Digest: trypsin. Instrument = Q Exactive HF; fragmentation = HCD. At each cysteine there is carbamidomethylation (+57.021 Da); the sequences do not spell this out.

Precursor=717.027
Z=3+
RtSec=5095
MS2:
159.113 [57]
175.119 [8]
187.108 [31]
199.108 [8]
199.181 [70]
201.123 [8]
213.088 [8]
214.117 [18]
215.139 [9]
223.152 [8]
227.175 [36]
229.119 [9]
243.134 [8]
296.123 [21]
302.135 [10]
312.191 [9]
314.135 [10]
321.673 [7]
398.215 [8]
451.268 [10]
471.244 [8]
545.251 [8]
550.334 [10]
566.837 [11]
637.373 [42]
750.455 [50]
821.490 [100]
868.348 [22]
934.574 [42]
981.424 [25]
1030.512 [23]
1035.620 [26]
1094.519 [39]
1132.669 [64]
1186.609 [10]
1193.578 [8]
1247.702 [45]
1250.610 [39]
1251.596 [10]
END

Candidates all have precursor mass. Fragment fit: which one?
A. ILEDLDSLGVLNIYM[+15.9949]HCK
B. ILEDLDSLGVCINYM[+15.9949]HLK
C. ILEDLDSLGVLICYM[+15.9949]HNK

C = ILEDLDSLGVLICYM[+15.9949]HNK.

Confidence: near certain, 99%
Marked peaks:
199.181 → a2
1094.519 → y8
1250.610 → y10
227.175 → b2
981.424 → y7
1030.512 → y8-CH4SO
868.348 → y6
1186.609 → y10-CH4SO
545.251 → y4
471.244 → b4
1193.578 → y9
398.215 → y3